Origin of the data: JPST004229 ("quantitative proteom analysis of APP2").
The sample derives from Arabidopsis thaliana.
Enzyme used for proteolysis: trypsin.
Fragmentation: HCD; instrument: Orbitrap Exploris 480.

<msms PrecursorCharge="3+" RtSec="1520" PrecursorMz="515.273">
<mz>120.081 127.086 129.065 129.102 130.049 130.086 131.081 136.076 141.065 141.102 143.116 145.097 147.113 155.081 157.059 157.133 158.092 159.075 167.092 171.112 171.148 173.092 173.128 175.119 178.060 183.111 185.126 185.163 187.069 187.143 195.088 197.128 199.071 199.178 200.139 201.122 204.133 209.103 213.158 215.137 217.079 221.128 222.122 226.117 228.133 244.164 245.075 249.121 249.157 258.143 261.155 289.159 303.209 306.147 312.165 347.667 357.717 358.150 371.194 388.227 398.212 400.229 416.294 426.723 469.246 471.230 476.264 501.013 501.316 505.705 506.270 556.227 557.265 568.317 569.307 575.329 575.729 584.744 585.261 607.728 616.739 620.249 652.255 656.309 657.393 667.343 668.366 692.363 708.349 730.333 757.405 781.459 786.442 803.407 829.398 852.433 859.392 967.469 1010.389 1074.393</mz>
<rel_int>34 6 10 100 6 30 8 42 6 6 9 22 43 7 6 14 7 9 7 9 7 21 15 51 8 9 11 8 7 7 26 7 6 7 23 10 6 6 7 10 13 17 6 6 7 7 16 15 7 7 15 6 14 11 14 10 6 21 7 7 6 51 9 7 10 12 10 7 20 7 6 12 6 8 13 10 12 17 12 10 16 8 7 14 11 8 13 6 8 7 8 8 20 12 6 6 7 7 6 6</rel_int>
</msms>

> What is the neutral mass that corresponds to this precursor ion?
It is 1542.797 Da, since (m/z − 1.00728) × 3 gives that value.

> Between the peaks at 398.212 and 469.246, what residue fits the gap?
The difference is 71.034, which corresponds to alanine (A), residue mass 71.037.

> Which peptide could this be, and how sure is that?
#1 KTALYDFHVAHGGK (0.99)

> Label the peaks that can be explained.
immonium F at 120.081, y1-H2O at 129.102, y1-NH3 at 130.086, y3²⁺ at 131.081, immonium Y at 136.076, y1 at 147.113, y2 at 204.133, y3 at 261.155, y4 at 398.212, y8²⁺ at 426.723, y5 at 469.246, y10-NH3²⁺ at 557.265, y6 at 568.317, b6 at 692.363, y13²⁺ at 708.349, y8 at 852.433, y9 at 967.469

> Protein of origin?
Aminomethyltransferase, mitochondrial (GDCST, O65396), residues 38 to 51; the same sequence is also encoded elsewhere (other genes: 1).